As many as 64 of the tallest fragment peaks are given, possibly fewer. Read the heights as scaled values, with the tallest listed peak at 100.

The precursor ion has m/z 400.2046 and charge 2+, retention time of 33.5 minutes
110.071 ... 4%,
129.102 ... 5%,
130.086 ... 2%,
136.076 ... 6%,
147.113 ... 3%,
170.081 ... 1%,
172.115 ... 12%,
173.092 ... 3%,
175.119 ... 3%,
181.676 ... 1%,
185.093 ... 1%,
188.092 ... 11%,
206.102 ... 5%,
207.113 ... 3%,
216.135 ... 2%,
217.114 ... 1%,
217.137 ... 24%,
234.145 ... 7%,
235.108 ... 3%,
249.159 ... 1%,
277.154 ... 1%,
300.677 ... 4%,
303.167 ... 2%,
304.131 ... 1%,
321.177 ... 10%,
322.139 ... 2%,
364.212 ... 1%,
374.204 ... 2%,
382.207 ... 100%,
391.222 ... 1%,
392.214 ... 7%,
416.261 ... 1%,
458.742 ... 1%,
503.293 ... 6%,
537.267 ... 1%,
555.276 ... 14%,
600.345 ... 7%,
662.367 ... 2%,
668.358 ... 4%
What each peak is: y1-H2O (129.102); y1-NH3 (130.086); Y immonium (136.076); y1 (147.113); y2-H2O (216.135); a2 (217.137); y2 (234.145); y3-H2O (303.167); internal-YAS-H2O (304.131); y3 (321.177); internal-YAS (322.139); y4-H2O (374.204); y4 (392.214); y5-H2O (537.267); y5 (555.276); y6 (668.358)
Call: MLYASSK
Certainty: low
Other possibilities: MIYASSK, low
These differ only by I and L, which have the same mass.
Precursor neutral mass: 798.395 Da

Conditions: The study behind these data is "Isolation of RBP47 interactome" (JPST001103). The sample derives from Arabidopsis thaliana. Experimental condition: material: leaf; extract: anti-GFP immunoprecipitate, on-bead tryptic digest. Proteolysis: trypsin. Analysis was carried out on LTQ Orbitrap.